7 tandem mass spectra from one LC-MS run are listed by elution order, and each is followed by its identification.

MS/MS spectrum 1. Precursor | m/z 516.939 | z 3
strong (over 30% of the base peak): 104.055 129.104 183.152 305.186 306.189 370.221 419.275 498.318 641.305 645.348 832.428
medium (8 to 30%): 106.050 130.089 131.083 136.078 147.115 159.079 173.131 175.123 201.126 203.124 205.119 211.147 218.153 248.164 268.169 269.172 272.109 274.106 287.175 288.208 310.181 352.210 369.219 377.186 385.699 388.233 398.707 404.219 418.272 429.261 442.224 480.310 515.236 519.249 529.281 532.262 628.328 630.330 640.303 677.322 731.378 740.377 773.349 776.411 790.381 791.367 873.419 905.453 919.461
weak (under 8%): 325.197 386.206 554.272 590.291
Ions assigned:
147.115,y1
218.153,y2
404.219,y4
519.249,y5
590.291,y6
677.322,y7
791.367,y8
532.262,b5
645.348,b6
129.104,y1-H2O
130.089,y1-NH3
201.126,y2-NH3
386.206,y4-H2O
773.349,y8-H2O
515.236,b5-NH3
628.328,b6-NH3
104.055,Imm-M
Peptide call: KMASNIINSAN[+0.9840]GEAK
Certainty: good
PTMs: deamidation on N11 | Bonds covered: 9 of 14

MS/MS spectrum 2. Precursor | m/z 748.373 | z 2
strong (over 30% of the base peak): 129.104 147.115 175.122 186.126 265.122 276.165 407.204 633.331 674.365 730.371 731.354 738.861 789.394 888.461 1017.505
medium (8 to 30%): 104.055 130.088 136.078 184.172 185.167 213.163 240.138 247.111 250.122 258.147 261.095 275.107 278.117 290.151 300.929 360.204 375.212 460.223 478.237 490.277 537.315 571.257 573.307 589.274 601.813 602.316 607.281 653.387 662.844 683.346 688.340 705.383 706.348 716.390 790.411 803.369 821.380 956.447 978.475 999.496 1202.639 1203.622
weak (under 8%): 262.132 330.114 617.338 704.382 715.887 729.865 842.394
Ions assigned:
147.115,y1
407.204,y3
617.338,y5
674.365,y6
789.394,y7
888.461,y8
1017.505,y9
573.307,y10²⁺
1202.639,y11
601.813,y11²⁺
683.346,y12²⁺
478.237,b4
607.281,b5
706.348,b6
821.380,b7
129.104,y1-H2O
130.088,y1-NH3
258.147,y2-H2O
999.496,y9-H2O
275.107,b2-H2O
460.223,b4-H2O
589.274,b5-H2O
688.340,b6-H2O
803.369,b7-H2O
265.122,a2
738.861,p-H2O²⁺
186.126,GK internal
261.095,ME internal
104.055,Imm-M
136.078,Imm-Y
602.316,y11²⁺ isotope
Peptide call: EYGKEVDGPLMEK via the M+1 peak
Certainty: firm
PTMs: none | Bonds covered: 10 of 12

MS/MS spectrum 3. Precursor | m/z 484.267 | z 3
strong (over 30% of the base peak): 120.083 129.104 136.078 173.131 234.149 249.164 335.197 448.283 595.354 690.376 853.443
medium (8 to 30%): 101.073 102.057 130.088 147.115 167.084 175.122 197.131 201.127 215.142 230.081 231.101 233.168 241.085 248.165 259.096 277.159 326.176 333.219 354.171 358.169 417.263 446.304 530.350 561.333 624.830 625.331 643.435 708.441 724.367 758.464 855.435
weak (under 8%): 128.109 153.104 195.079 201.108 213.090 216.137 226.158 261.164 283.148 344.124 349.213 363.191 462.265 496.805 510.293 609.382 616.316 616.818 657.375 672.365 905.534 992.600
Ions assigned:
175.122,y1
417.263,y3
530.350,y4
643.435,y5
758.464,y6
905.534,y7
510.293,y8²⁺
624.830,y10²⁺
201.127,b2
616.316,y10-NH3²⁺
173.131,a2
344.124,NDN internal
120.083,Imm-F
616.818,y10-NH3²⁺ isotope
625.331,y10²⁺ isotope
Peptide call: TVNDNFDLINKR via the M+2 peak
Certainty: good
PTMs: none | Bonds covered: 8 of 11

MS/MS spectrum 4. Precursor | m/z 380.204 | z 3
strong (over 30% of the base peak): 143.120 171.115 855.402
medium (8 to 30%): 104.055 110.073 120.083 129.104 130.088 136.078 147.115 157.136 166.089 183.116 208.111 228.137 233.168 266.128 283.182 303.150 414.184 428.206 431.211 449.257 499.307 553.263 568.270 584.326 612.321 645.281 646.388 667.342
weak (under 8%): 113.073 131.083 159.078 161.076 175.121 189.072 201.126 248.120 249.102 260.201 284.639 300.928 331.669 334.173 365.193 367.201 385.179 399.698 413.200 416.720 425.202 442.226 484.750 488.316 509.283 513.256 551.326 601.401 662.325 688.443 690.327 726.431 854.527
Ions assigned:
166.089,y1
303.150,y2
431.211,y3
568.270,y4
284.639,y4²⁺
667.342,y5
334.173,y5²⁺
399.698,y6²⁺
855.402,y7
428.206,y7²⁺
484.750,y8²⁺
513.256,y9²⁺
171.115,b2
413.200,y3-H2O
414.184,y3-NH3
143.120,a2
161.076,GM-CO internal
189.072,GM internal
228.137,GIG internal
266.128,HQ internal
425.202,GMVH internal
104.055,Imm-M
110.073,Imm-H
120.083,Imm-F
Peptide call: LGIGMVHQHF
Certainty: firm
PTMs: none | Bonds covered: 9 of 9

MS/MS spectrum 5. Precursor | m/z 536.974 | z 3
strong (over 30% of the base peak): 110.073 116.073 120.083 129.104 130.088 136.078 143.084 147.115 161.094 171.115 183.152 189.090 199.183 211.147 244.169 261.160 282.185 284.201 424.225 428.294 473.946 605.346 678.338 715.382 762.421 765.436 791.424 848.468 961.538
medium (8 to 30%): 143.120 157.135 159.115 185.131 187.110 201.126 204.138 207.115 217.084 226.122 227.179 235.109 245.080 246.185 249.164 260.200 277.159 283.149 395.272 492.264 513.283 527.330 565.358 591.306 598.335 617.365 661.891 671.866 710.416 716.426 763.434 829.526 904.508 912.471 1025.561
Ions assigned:
147.115,y1
260.200,y2
428.294,y4
565.358,y5
765.436,y7
912.471,y8
1025.561,y9
513.283,y9²⁺
605.346,y11²⁺
661.891,y12²⁺
710.416,y13²⁺
473.946,y13³⁺
189.090,b2
129.104,y1-H2O
130.088,y1-NH3
161.094,a2
110.073,Imm-H
Peptide call: STPLAILM[+15.9949]AEHPALK via the M+1 peak
Certainty: firm
PTMs: oxidation on M8 | Bonds covered: 10 of 14

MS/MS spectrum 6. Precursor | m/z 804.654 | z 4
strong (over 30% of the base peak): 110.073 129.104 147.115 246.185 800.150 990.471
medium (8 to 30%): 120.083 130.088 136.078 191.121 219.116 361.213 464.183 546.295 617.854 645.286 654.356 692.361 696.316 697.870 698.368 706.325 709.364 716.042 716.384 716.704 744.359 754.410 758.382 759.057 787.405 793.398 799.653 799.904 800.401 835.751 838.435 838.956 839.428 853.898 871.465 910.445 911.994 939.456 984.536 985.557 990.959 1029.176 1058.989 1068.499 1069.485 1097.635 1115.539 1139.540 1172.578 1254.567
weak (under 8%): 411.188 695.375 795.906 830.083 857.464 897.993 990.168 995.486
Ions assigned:
147.115,y1
246.185,y2
361.213,y3
546.295,y5
709.364,y6
939.456,y8
1068.499,y9
1139.540,y10
1254.567,y11
696.316,y12²⁺
853.898,y15²⁺
910.445,y16²⁺
990.471,y17²⁺
1058.989,y18²⁺
706.325,y18³⁺
1115.539,y19²⁺
995.486,y26³⁺
1029.176,y27³⁺
645.286,b6
758.382,b7
871.465,b8
1097.635,b10
617.854,b11²⁺
697.870,b12²⁺
754.410,b13²⁺
911.994,b16²⁺
692.361,b18³⁺
716.042,b19³⁺
759.057,b20³⁺
835.751,b22³⁺
129.104,y1-H2O
130.088,y1-NH3
411.188,y7-NH3²⁺
799.653,p-H2O⁴⁺
799.904,p-NH3⁴⁺
191.121,AF-CO internal
219.116,AF internal
464.183,YGQD internal
110.073,Imm-H
120.083,Imm-F
136.078,Imm-Y
698.368,b12²⁺ isotope
800.150,p-NH3⁴⁺ isotope
800.401,p-NH3⁴⁺ 2nd isotope
Peptide call: KTGNEDLIILHC[+57.0215]LPAFHDAETEYGQDVK via the M+2 peak
Certainty: firm
PTMs: carbamidomethylation on C12 | Bonds covered: 20 of 27

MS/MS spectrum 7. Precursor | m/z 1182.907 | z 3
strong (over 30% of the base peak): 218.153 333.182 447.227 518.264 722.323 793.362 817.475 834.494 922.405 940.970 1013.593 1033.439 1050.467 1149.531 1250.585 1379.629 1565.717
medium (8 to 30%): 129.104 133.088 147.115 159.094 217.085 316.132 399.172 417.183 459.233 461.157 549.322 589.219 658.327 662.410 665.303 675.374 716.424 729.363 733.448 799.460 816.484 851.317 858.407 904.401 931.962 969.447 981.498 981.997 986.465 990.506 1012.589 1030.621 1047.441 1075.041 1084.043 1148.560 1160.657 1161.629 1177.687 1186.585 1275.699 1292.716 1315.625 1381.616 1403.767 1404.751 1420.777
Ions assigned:
147.115,y1
218.153,y2
333.182,y3
447.227,y4
518.264,y5
665.303,y6
722.323,y7
793.362,y8
922.405,y9
1050.467,y10
1149.531,y11
1250.585,y12
1379.629,y13
1565.717,y14
549.322,b5
662.410,b6
733.448,b7
834.494,b8
1030.621,b10
1177.687,b11
1292.716,b12
675.374,b13²⁺
1420.777,b14
940.970,b18²⁺
990.506,b19²⁺
129.104,y1-H2O
658.327,y7-CH4SO
729.363,y8-CH4SO
858.407,y9-CH4SO
904.401,y9-H2O
986.465,y10-CH4SO
1033.439,y10-NH3
1186.585,y12-CH4SO
1315.625,y13-CH4SO
716.424,b7-NH3
816.484,b8-H2O
817.475,b8-NH3
1013.593,b10-NH3
1160.657,b11-NH3
1275.699,b12-NH3
931.962,b18-H2O²⁺
981.498,b19-H2O²⁺
981.997,b19-NH3²⁺
217.085,SE internal
316.132,WE internal
399.172,WET-H2O internal
417.183,WET internal
459.233,PVFD internal
461.157,SEED internal
159.094,Imm-W
Peptide call: QLGIHIATPVFDGASEEDVWETVQEAGM[+15.9949]ANDAK via the M+2 peak
Certainty: firm
PTMs: oxidation on M28 | Bonds covered: 24 of 32

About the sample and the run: Sample details: material: bacterial cells; medium: meat simulation medium; time: exponential growth phase. The peptides come from proteins digested with trypsin. The spectra come from Q Exactive HF-X, and fragmentation was by HCD.